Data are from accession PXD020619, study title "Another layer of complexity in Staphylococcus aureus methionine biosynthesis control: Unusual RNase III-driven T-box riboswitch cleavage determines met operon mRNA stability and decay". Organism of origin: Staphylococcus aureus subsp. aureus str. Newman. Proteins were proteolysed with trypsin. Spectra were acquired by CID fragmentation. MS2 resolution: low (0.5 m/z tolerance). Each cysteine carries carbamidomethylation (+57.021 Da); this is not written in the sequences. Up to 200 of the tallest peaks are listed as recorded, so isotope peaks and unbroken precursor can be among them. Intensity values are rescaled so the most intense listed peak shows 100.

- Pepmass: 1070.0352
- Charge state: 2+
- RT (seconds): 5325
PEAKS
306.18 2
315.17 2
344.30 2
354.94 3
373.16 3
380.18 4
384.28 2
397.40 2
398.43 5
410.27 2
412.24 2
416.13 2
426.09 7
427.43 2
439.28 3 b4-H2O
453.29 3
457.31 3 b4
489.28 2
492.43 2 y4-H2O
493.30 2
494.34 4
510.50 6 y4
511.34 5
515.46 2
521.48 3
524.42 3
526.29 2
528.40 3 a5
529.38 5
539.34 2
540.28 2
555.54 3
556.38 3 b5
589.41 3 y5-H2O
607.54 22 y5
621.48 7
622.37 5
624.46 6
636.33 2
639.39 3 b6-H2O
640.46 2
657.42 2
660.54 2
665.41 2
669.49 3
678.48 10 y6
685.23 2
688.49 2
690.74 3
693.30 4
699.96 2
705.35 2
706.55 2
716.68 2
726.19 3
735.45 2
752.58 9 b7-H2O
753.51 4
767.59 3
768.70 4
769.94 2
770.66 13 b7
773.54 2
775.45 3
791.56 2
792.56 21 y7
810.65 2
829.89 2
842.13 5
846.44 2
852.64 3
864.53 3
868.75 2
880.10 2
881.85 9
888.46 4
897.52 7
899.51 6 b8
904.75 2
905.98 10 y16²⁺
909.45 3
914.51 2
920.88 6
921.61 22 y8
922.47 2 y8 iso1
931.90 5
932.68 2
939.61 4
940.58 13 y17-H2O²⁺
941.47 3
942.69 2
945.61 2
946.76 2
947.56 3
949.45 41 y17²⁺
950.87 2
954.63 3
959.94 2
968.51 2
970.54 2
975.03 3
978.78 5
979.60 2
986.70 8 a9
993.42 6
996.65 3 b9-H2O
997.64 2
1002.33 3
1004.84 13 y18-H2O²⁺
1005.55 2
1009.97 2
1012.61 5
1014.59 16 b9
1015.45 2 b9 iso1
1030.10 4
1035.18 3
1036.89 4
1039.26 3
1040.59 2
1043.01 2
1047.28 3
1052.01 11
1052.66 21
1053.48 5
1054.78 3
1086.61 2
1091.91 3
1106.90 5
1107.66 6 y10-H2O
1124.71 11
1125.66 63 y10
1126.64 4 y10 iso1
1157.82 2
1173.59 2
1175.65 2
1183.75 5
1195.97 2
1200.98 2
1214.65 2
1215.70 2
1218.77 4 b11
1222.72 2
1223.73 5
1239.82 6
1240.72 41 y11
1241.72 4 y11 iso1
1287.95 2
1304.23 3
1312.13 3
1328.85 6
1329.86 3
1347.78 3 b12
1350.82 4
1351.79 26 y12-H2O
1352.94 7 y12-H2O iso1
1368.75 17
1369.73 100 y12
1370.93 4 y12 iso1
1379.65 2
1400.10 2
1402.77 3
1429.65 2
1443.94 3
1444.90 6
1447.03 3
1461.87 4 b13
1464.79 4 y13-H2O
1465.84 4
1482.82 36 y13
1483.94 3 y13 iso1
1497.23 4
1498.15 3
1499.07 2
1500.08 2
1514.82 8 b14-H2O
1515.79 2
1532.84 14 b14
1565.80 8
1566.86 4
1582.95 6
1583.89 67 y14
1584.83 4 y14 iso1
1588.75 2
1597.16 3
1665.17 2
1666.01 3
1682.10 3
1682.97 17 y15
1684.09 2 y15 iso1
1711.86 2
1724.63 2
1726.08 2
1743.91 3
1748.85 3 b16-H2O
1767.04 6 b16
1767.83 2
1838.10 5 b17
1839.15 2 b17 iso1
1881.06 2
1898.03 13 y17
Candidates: {"IQSQVTIEDGFENAPHAFK(+8)": "confident, 99%"}
Mods: a heavy SILAC label on K19
Formula: C89[13C]6H143N23[15N]2O31
Theoretical neutral mass: 2138.0524 Da
Mass error: +1.6 ppm
Source protein: Uncharacterized protein (NWMN_2091, A0A0H3KI57)
Precursor neutral mass: 2138.056 Da